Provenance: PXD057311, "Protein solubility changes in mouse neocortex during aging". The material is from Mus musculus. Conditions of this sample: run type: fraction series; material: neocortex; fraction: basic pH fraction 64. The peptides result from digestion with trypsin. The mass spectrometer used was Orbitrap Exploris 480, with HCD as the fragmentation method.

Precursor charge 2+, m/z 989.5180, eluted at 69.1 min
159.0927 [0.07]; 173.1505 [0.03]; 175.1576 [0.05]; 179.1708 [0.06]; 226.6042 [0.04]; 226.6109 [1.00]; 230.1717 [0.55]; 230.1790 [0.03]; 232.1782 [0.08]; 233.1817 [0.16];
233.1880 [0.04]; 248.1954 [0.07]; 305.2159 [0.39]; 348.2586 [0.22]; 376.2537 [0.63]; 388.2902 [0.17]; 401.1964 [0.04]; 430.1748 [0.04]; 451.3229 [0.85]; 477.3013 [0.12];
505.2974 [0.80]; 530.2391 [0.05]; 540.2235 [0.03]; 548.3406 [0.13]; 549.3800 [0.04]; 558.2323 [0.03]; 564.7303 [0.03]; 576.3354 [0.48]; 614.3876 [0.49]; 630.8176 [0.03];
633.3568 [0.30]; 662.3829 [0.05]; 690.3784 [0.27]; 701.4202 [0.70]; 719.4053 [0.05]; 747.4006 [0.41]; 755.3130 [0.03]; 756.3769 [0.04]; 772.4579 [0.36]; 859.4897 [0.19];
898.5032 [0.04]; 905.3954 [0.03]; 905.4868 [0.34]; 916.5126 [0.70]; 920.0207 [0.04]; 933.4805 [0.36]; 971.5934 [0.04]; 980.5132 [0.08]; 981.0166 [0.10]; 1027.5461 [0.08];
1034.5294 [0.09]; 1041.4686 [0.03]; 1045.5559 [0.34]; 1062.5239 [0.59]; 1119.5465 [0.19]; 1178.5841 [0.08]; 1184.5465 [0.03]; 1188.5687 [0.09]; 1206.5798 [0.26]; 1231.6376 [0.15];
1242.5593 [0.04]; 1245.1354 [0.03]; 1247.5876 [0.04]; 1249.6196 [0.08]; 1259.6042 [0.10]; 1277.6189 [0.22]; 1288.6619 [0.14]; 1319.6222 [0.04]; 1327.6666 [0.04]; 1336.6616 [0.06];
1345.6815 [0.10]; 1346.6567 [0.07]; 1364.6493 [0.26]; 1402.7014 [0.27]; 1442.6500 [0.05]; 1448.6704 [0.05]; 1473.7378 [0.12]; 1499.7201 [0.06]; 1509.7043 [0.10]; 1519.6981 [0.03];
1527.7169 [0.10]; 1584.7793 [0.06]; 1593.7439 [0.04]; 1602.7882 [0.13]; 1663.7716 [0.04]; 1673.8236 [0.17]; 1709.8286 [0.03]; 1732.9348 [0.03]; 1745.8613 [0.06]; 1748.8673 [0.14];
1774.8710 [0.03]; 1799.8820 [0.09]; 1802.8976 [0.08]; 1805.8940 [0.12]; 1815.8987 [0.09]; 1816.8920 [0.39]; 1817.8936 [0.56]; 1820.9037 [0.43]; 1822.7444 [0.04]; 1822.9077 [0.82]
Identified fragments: 159.0927 -> W immonium, 305.2159 -> cleaved tag, 348.2586 -> a1, 376.2537 -> b1, 430.1748 -> GGWE internal, 451.3229 -> y1, 477.3013 -> a2, 505.2974 -> b2, 548.3406 -> a3, 576.3354 -> b3, 614.3876 -> y2, 633.3568 -> b4, 662.3829 -> a5, 690.3784 -> b5, 701.4202 -> y3, 719.4053 -> a6, 747.4006 -> b6, 772.4579 -> y4, 859.4897 -> y5, 898.5032 -> y6-H2O, 905.4868 -> a7, 916.5126 -> y6, 933.4805 -> b7, 980.5132 -> p-H2O^2, 981.0166 -> p-H2O^2 isotope, 1027.5461 -> y7-H2O, 1034.5294 -> a8, 1045.5559 -> y7, 1062.5239 -> b8, 1119.5465 -> b9, 1178.5841 -> a10, 1188.5687 -> b10-H2O, 1206.5798 -> b10, 1231.6376 -> y8, 1249.6196 -> a11, 1259.6042 -> b11-H2O, 1277.6189 -> b11, 1288.6619 -> y9, 1327.6666 -> y10-H2O, 1336.6616 -> a12, 1345.6815 -> y10, 1364.6493 -> b12, 1402.7014 -> y11, 1473.7378 -> y12, 1499.7201 -> a13, 1509.7043 -> b13-H2O, 1527.7169 -> b13, 1584.7793 -> y13-H2O, 1602.7882 -> y13
Putative IDs:
* [TMTpro]-AEAGGGWEGSASYK[TMTpro] [very high]
Molecular formula: C75[13C]14H134N18[15N]4O28; Monoisotopic mass: 1977.0089 Da; Precursor error: +6.3 ppm; Share of listed intensity explained: 65%; Protein match: WW domain-binding protein 2 (Wbp2, P97765); Protein positions: 98-111; Protein's organism: Mus musculus; Precursor neutral mass: 1977.021 Da